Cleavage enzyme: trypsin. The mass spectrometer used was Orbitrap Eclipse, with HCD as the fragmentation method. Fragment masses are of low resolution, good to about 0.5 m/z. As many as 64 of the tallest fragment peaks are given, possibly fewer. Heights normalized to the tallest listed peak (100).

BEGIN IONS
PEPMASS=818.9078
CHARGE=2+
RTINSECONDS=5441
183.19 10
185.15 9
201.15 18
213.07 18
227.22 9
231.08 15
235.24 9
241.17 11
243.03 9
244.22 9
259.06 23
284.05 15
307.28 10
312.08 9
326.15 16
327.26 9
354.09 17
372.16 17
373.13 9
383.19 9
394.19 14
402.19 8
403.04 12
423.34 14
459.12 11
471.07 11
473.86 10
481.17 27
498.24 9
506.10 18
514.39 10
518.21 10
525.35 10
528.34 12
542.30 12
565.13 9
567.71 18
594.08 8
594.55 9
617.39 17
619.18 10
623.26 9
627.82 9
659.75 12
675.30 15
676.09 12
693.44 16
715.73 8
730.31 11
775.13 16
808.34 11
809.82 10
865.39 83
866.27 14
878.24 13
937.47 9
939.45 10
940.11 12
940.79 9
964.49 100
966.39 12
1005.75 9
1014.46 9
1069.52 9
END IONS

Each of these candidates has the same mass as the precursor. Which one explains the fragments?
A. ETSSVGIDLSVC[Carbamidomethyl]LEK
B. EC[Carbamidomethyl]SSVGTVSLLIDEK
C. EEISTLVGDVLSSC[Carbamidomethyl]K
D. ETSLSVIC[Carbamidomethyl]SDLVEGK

C

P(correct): 99%
Fragment assignments: 231.08 -> a2 | 259.06 -> b2 | 307.28 -> y2 | 354.09 -> b3-18 | 372.16 -> b3 | 394.19 -> y3 | 459.12 -> b4 | 481.17 -> y4 | 542.30 -> b5-18 | 675.30 -> y6-18 | 693.44 -> y6 | 808.34 -> y7 | 809.82 -> prec-18^2 | 865.39 -> y8 | 866.27 -> y8 13C | 964.49 -> y9